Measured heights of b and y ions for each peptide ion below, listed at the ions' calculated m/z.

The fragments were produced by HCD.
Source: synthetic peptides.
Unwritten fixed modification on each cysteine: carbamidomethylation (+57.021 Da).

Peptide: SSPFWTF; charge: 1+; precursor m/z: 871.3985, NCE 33
267.134 38 "y2"
272.124 47 "b3"
419.193 100 "b4"
453.213 61 "y3"
605.272 63 "b5"
697.334 86 "y5"
706.320 34 "b6"

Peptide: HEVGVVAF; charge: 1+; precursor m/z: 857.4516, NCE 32
166.086 22 "y1"
267.109 100 "b2"
366.177 39 "b3"
423.199 43 "b4"
522.267 72 "b5"
621.336 35 "b6"
692.373 11 "b7"

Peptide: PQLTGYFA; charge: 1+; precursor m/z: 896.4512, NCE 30
226.119 100 "b2"
237.123 8 "y2"
339.203 50 "b3"
440.250 17 "b4"
497.272 11 "b5"
660.335 18 "b6"
671.340 3 "y6"
807.404 5 "b7"

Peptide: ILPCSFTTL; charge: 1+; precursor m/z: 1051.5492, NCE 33
227.175 14 "b2"
233.150 13 "y2"
334.197 7 "y3"
481.266 4 "y4"
568.298 2 "y5"
571.291 3 "b5"
718.359 5 "b6"
728.328 5 "y6"
819.407 3 "b7"
825.381 100 "y7"
920.455 3 "b8"
938.465 8 "y8"

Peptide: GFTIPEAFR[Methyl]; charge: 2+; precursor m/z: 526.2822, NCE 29
189.135 2 "y1"
205.097 7 "b2"
306.145 20 "b3"
317.171 15 "y5²⁺"
373.713 1 "y6²⁺"
407.240 4 "y3"
419.229 1 "b4"
536.283 2 "y4"
633.336 100 "y5"
746.420 6 "y6"
847.467 8 "y7"